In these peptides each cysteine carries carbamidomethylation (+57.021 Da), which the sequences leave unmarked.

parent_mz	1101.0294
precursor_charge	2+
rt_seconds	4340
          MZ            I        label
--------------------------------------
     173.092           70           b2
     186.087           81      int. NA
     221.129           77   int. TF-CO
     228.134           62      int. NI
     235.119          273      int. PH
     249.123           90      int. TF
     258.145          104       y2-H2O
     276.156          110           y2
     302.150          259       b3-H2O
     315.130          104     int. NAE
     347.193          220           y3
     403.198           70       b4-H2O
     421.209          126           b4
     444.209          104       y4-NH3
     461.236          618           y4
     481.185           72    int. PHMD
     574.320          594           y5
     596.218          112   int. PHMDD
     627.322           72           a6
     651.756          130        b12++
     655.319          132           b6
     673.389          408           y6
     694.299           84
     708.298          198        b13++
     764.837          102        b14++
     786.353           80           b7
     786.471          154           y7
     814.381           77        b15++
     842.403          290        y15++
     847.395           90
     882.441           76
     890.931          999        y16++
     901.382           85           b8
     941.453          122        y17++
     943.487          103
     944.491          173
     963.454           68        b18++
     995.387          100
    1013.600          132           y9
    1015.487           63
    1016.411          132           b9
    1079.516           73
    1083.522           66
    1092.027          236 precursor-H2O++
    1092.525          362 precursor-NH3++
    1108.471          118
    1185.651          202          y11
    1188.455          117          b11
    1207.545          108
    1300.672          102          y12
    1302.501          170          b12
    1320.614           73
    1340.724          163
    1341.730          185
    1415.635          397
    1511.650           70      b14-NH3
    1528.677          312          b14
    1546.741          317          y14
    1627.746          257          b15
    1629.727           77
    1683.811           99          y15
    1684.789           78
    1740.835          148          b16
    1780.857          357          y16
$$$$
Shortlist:
1. ATFTPHMDDGDNIIVINAEK: confident
Theoretical neutral mass: 2200.0470 Da; Precursor error: -1.3 ppm; Share of listed intensity explained: 82%; Bonds covered: 16 of 19; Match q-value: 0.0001; Stretches of unproven order: A1-T2, G10-D11, E19-K20

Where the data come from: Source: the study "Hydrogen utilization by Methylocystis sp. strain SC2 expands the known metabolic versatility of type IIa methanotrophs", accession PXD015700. The specimen is from Methylocystis hydrogenophila. Proteolysis: trypsin. The mass spectrometer used for acquisition was Q Exactive.